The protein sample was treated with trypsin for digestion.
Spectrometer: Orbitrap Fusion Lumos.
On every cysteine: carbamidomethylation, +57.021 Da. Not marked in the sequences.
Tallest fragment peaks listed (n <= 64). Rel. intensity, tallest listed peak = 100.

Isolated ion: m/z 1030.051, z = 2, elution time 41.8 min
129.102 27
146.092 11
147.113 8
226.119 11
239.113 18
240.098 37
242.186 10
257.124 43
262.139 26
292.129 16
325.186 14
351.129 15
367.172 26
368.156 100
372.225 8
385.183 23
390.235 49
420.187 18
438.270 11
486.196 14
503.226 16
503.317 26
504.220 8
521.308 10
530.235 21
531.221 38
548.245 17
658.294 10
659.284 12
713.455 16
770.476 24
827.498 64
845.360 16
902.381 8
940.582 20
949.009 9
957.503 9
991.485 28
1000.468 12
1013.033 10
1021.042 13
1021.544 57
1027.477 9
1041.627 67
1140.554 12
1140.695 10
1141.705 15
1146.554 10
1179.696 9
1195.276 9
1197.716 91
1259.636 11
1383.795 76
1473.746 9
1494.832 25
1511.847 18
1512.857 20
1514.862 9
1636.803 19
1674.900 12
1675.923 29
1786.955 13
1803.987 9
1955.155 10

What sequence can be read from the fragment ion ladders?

The 2+ precursor at m/z 1030.051 corresponds to a neutral mass of 2058.087 Da.

The y ladder begins at 19.018 (water plus a proton) and is read from the C-terminus:
y1 147.113: +128.095 = K
y2 262.139: +115.026 = D
y3 390.235: +128.096 = K
y4 503.317: +113.082 = L/I
y6 713.455: +210.138 = tentatively L/I + P, order unknown
y7 770.476: +57.021 = G
y8 827.498: +57.022 = G
y9 940.582: +113.084 = L/I
y10 1041.627: +101.045 = T
y11 1140.695: +99.068 = V
y12 1197.716: +57.021 = G
y13 1383.795: +186.079 = W
y14 1511.847: +128.052 = Q
Taking the last y ion from MH+ leaves 547.25 = unidentified residues

In the b series, reading runs from the N-terminus and begins at a proton (1.007):
b2 257.124: +256.117 = tentatively Q + Q
b3 385.183: +128.059 = Q
b4 548.245: +163.062 = Y

Together the steps give <256.117>QYQWGVTLGG<210.138>LKDK, with each open stretch written as its mass. L is written for L/I.

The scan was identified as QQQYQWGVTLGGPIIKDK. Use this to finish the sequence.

The gap of 256.117 is QQ, calculated 256.117.
The gap of 210.138 is PI, calculated 210.137.
Calculated mass 2058.090 Da; observed 2058.087 Da.

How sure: 99%
What each peak is:
129.102 y1-H2O
147.113 y1
239.113 b2-H2O
240.098 b2-NH3
242.186 int. IK
257.124 b2
262.139 y2
292.129 int. QY
325.186 int. LGGP
367.172 b3-H2O
368.156 b3-NH3
372.225 y3-H2O
385.183 b3
390.235 y3
420.187 int. QQY
503.317 y4
530.235 b4-H2O
531.221 b4-NH3
548.245 b4
658.294 b5-H2O
713.455 y6
770.476 y7
827.498 y8
845.360 b6-NH3
902.381 b7-NH3
940.582 y9
957.503 y17-NH3^2+
1000.468 b8-H2O
1021.042 precursor-H2O^2+
1021.544 precursor-NH3^2+
1041.627 y10
1140.695 y11
1197.716 y12
1383.795 y13
1494.832 y14-NH3
1511.847 y14
1512.857 y14 isotope